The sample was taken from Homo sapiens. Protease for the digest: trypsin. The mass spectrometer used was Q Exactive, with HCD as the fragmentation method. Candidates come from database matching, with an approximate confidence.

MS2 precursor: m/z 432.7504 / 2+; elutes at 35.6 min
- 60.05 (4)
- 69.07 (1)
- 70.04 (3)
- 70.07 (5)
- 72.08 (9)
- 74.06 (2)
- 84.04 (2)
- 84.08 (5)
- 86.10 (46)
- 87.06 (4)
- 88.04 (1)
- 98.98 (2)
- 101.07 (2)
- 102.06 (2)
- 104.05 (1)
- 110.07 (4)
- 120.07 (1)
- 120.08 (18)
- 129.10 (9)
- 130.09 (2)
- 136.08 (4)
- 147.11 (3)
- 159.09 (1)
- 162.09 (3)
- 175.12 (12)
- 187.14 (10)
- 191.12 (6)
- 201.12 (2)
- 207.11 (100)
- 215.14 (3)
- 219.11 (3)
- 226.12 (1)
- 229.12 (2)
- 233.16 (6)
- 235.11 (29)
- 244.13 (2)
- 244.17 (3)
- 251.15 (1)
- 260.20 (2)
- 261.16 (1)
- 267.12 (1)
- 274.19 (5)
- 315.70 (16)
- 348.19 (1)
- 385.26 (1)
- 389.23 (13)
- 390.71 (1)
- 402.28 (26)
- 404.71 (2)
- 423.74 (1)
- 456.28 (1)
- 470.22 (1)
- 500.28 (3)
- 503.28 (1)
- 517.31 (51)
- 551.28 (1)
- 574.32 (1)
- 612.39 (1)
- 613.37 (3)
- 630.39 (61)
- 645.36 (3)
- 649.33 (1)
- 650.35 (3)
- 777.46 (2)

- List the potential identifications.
  SFIDKVR
Estimated probability: 99%

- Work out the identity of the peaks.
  {"a1": 60.05, "imm(V)": 72.08, "imm(K-NH3)": 84.08, "imm(L/I)": 86.10, "imm(D)": 88.04, "imm(F)": 120.08, "y1": 175.12, "int(ID-CO)": 201.12, "a2": 207.11, "int(ID)": 229.12, "int(FI-CO)": 233.16, "b2": 235.11, "int(DK)": 244.13, "int(FI)": 261.16, "y2": 274.19, "y5^2": 315.70, "b3": 348.19, "y3-NH3": 385.26, "y6^2": 389.23, "y3": 402.28, "precursor-H2O^2": 423.74, "int(IDKV)": 456.28, "y4-NH3": 500.28, "y4": 517.31, "y5-H2O": 612.39, "y5-NH3": 613.37, "y5": 630.39, "y6": 777.46}

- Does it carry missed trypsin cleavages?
  The peptide has 1, after K5.